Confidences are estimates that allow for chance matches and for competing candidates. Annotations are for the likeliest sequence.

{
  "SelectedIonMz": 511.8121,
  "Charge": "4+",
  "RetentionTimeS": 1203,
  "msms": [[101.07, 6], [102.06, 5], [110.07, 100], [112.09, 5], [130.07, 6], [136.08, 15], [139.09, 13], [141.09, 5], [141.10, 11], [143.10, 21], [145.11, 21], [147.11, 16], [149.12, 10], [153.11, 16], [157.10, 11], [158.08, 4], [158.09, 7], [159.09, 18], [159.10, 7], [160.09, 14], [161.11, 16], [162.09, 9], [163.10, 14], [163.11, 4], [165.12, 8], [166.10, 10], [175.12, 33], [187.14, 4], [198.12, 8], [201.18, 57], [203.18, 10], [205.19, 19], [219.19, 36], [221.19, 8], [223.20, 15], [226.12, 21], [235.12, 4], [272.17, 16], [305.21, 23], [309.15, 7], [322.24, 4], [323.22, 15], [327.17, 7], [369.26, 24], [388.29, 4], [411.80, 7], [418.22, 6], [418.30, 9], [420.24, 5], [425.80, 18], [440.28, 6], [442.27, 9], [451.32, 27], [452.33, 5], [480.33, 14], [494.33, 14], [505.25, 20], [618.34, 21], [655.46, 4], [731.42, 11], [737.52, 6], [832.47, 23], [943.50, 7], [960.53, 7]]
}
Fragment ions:
101.07  imm Q
110.07  imm H
112.09  imm R-NH3
158.09  y1-NH3
159.09  imm W
175.12  y1
309.15  int PQT-H2O
327.17  int PQT
369.26  b1++
418.22  y3
425.80  b2++
494.33  b3++
505.25  y4
618.34  y5
731.42  y6
737.52  b1
832.47  y7
943.50  y8-NH3
960.53  y8
Rank 1: (+304.21)-K(+304.21)IHPQTIISGWR (secure)
Mods: an iTRAQ 8-plex tag on the N-terminus and an iTRAQ 8-plex tag on K1
Chemical formula: C80[13C]14H154N26[15N]2O22
Matched intensity: 37%
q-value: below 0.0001
Protein: T-complex protein 1 subunit beta (A0A3Q1GBR4)
Precursor neutral mass: 2043.219 Da

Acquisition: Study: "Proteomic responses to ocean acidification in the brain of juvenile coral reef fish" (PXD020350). The sample under study is from Acanthochromis polyacanthus. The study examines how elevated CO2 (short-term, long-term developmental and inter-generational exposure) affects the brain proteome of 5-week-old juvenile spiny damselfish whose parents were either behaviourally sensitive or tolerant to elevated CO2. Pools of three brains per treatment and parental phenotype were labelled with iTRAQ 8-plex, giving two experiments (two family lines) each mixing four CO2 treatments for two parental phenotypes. Experimental condition: material: whole brain; time: juvenile, 5 weeks old; extract: protein, tryptic peptides, SCX fractionated; mixed channels: control and elevated CO2 (short-term, long-term, inter-generational) for sensitive and tolerant parental phenotypes. Digestion: trypsin. The instrument used was Q Exactive HF.